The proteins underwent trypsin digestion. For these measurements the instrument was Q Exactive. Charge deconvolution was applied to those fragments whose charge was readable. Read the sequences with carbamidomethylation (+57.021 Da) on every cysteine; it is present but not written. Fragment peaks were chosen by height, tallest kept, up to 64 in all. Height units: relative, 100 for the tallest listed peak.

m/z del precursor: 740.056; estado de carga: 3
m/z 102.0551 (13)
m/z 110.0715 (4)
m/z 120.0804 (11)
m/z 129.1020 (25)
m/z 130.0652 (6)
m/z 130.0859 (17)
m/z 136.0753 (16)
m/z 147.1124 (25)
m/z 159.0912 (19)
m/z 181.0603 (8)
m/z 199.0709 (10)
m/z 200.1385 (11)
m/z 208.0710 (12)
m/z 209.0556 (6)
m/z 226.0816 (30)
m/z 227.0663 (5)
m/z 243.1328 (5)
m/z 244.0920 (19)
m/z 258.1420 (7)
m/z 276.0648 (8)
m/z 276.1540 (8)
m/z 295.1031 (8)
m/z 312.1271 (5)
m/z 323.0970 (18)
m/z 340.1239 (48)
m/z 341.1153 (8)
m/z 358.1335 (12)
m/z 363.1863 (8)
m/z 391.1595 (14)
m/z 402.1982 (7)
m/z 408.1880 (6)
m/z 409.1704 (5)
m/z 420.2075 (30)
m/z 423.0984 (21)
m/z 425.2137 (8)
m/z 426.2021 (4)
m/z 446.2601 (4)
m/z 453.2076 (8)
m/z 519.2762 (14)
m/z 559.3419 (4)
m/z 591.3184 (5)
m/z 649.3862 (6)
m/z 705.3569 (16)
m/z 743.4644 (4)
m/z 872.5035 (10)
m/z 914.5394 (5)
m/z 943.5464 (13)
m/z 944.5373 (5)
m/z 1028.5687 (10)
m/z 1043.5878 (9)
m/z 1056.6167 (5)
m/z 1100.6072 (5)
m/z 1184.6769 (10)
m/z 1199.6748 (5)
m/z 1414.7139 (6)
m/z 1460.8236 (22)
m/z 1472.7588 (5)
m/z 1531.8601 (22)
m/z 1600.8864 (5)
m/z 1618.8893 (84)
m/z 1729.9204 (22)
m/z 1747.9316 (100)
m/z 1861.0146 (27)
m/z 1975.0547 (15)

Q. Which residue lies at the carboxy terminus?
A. The residue is lysine (K).

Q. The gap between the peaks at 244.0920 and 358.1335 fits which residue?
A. For a gap of 114.0415, the match is asparagine (N), with residue mass 114.0429.

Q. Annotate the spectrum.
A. 102.0551 (a_1), 129.1020 (y_1-H2O), 130.0859 (y_1-NH3), 136.0753 (imm(Y)), 147.1124 (y_1), 159.0912 (imm(W)), 226.0816 (b_2-H2O), 227.0663 (b_2-NH3), 243.1328 (int LE), 244.0920 (b_2), 258.1420 (y_2-H2O), 276.1540 (y_2), 340.1239 (b_3-H2O), 358.1335 (b_3), 363.1863 (y_3), 402.1982 (y_4-H2O), 420.2075 (y_4), 453.2076 (b_4-H2O), 519.2762 (y_5), 649.3862 (y_11^2+), 705.3569 (y_6), 1028.5687 (y_9), 1184.6769 (y_10), 1460.8236 (y_12), 1531.8601 (y_13), 1600.8864 (y_14-H2O), 1618.8893 (y_14), 1729.9204 (y_15-H2O), 1747.9316 (y_15), 1861.0146 (y_16), 1975.0547 (y_17)

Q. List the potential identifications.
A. ENNLESAYLRPLIWVGSEK 99%

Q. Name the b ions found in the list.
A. b2 and b3.